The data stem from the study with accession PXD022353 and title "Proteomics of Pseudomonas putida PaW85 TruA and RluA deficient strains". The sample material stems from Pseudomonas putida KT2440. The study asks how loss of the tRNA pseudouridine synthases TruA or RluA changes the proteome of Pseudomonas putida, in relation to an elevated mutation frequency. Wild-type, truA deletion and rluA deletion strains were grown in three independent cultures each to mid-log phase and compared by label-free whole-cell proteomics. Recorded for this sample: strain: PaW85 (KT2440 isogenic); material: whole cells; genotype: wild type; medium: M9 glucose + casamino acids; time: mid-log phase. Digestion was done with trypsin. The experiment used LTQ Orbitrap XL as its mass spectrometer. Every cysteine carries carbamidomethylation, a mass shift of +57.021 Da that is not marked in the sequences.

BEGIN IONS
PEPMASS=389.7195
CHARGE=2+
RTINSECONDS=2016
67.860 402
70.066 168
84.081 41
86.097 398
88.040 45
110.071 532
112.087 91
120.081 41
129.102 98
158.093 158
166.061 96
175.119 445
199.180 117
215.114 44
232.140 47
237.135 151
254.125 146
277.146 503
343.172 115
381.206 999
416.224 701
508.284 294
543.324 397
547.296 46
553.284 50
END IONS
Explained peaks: 175.119: y1 | 232.140: y2 | 508.284: y4 | 547.296: b5 | 158.093: y1-NH3 | 215.114: y2-NH3 | 254.125: b3-NH3 | 381.206: parent-NH3(2+) | 86.097: immonium L/I | 112.087: immonium R-NH3
Proposed peptides:
1. GGRLYGR, 90%
Modifications: none; Calculated monoisotopic mass: 777.4246 Da; Share of listed intensity explained: 44%; Cleavages seen: 3 of 6; Precursor neutral mass: 777.424 Da; Order not fixed by the main ion series: G1-R3, L4-Y5